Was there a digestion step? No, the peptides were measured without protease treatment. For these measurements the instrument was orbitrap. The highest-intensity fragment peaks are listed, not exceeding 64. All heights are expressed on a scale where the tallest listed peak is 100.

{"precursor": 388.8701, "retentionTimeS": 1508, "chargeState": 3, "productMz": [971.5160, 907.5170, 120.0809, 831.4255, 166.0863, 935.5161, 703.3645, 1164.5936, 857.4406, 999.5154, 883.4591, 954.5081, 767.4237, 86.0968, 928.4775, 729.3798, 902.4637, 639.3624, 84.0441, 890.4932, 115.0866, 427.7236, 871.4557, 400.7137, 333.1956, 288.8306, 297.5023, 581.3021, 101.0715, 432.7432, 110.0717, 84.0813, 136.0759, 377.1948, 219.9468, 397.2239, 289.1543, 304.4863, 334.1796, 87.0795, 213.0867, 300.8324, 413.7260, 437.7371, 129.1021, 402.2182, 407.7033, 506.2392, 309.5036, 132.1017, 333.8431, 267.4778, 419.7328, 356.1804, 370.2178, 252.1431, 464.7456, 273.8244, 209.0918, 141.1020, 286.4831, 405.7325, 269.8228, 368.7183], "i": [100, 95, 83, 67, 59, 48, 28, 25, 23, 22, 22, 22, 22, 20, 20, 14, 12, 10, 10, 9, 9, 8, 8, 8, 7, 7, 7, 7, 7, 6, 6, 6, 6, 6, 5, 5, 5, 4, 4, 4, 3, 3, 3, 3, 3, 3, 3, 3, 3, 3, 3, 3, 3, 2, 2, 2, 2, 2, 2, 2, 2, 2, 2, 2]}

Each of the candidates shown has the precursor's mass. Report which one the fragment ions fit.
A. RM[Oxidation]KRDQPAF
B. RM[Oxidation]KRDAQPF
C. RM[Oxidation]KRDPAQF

Option A. Match counts for b and y ions: 7 for A, 4 for B and 5 for C.

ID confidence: highly likely, 90%
Peak identities:
84.0441	imm. Q-NH3
84.0813	imm. K-NH3
101.0715	imm. Q
120.0809	imm. F
166.0863	y1
334.1796	y3
407.7033	b6-NH3 2+
464.7456	b7 2+
703.3645	b5
767.4237	b6-CH4SO
831.4255	b6
928.4775	b7
935.5161	b8-CH4SO
971.5160	a8
999.5154	b8
1164.5936	precursor